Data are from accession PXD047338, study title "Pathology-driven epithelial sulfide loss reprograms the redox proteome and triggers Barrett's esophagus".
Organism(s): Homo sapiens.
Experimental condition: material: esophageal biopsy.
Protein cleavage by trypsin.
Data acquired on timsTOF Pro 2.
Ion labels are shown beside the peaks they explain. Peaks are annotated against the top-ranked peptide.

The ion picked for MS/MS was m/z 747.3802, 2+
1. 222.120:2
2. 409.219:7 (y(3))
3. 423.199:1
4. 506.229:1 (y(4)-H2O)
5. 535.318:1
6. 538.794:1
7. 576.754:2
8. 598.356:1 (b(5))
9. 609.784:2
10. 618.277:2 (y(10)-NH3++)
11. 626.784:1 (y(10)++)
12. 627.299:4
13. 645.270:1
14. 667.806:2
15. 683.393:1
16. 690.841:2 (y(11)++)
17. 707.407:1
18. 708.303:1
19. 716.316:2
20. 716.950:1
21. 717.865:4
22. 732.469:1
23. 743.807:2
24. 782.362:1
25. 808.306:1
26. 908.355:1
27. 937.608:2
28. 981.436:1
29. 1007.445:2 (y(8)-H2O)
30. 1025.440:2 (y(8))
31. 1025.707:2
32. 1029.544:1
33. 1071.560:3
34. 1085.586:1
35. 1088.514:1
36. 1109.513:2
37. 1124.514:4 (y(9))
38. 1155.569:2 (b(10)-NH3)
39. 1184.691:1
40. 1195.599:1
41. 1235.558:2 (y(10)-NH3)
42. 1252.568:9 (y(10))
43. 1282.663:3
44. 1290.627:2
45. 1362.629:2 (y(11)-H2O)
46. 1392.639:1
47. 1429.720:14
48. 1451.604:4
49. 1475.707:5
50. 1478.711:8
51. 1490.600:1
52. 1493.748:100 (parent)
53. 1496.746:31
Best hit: LKQVEDEKN(deam)SFR (0.85); other (0.15)
Modifications: deamidation on N9 | Theoretical neutral mass: 1492.7522 Da | Precursor mass error: -4.2 ppm | Intensity explained: 54% | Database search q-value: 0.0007 | Protein match: Myosin-9 (MYH9, P35579) | Location: 1331-1342 | Taxon: Homo sapiens | Order not fixed by the main ion series: D6-N9, S10-R12